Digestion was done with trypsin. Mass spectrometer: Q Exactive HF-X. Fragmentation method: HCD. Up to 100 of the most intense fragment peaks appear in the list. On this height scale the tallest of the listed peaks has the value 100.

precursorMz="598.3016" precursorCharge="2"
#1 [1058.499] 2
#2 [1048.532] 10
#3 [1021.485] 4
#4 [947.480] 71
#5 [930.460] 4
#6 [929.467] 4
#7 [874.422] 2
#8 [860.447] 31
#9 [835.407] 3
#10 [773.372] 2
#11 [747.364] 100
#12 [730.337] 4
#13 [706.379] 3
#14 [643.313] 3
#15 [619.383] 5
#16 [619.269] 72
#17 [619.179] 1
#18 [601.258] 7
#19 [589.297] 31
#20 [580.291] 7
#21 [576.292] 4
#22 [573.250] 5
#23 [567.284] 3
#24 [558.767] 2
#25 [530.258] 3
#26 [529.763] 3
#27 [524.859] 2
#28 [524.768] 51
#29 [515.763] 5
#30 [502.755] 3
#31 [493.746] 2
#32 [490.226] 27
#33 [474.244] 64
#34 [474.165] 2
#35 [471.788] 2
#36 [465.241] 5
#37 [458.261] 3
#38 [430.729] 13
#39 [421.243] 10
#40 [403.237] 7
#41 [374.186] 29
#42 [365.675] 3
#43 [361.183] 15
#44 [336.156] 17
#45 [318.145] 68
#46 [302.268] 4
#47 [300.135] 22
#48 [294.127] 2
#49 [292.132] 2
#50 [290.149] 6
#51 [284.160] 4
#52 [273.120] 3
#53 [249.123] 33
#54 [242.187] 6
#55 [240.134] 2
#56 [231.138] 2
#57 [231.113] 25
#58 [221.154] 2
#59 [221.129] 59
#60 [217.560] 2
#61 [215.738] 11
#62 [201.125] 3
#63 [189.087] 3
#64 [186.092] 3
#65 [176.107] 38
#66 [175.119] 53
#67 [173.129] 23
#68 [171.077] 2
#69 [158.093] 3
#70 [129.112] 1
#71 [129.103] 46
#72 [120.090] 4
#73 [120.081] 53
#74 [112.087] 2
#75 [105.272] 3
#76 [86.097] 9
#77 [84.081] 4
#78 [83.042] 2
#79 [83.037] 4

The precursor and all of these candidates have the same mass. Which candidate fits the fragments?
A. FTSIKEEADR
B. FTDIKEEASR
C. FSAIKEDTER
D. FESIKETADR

Final answer: A, FTSIKEEADR. The matched b and y ions number 17 for A, 7 for B, 4 for C and 7 for D.

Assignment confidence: high, 99%
Peak annotations: 84.081 (imm K-NH3) | 86.097 (imm L/I) | 112.087 (imm R-NH3) | 120.081 (imm F) | 129.112 (imm R) | 158.093 (y1-NH3) | 171.077 (int. TS-H2O) | 173.129 (int. SI-CO) | 175.119 (y1) | 189.087 (int. TS) | 201.125 (int. SI) | 221.129 (a2) | 231.113 (b2-H2O) | 242.187 (int. IK) | 249.123 (b2) | 273.120 (y2-NH3) | 290.149 (y2) | 318.145 (b3-H2O) | 336.156 (b3) | 361.183 (y3) | 365.675 (y6-NH3 2+) | 374.186 (y6 2+) | 430.729 (y7 2+) | 458.261 (int. SIKE) | 465.241 (y8-H2O 2+) | 474.244 (y8 2+) | 490.226 (y4) | 515.763 (y9-H2O 2+) | 524.768 (y9 2+) | 589.297 (p-H2O 2+) | 601.258 (y5-H2O) | 619.269 (y5) | 706.379 (b6) | 730.337 (y6-NH3) | 747.364 (y6) | 860.447 (y7) | 929.467 (y8-H2O) | 930.460 (y8-NH3) | 947.480 (y8) | 1021.485 (b9) | 1048.532 (y9)